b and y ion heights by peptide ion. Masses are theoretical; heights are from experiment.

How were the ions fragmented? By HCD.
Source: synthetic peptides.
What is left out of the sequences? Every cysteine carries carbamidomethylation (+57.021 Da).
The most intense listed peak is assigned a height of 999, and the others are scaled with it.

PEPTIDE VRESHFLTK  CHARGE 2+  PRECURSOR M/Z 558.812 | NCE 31
147.113	390	y1
248.160	729	y2
305.159	310	b5++
361.245	230	y3
378.693	999	b6++
435.235	460	b7++
472.251	130	b4
485.759	310	b8++
508.313	140	y4
609.310	749	b5
756.379	539	b6
861.446	40	y7
869.463	639	b7
970.510	180	b8

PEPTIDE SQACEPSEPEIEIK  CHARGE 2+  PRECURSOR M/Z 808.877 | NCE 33
147.113	63	y1
216.098	561	b2
260.197	101	y2
287.135	324	b3
389.239	45	y3
447.166	71	b4
502.324	82	y4
521.277	51	y9++
576.208	38	b5
728.419	460	y6
857.461	60	y7
889.336	12	b8
944.494	64	y8
1041.546	999	y9
1170.589	135	y10
1330.620	120	y11
1401.657	169	y12

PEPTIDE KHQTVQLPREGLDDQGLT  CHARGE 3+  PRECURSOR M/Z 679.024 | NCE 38
120.066	999	y1
233.150	222	y2
266.161	888	b2
297.672	44	b5++
361.701	155	b6++
394.220	377	b3
418.243	89	b7++
495.267	133	b4
544.820	44	b9++
594.336	244	b5
609.341	44	b10++
637.852	133	b11++
694.394	222	b12++
722.394	200	b6
751.907	444	b13++
809.421	666	b14++
835.478	178	b7
873.450	89	b15++
901.961	266	b16++

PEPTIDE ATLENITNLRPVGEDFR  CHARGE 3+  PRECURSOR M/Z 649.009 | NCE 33
173.092	116	b2
175.119	87	y1
286.176	18	b3
322.187	999	y2
415.219	18	b4
437.214	29	y3
488.254	21	y8++
544.796	29	y9++
601.817	55	y10++
652.341	342	y11++
708.883	145	y12++
765.905	516	y13++
819.400	155	y7
830.426	559	y14++
886.968	315	y15++
937.492	29	y16++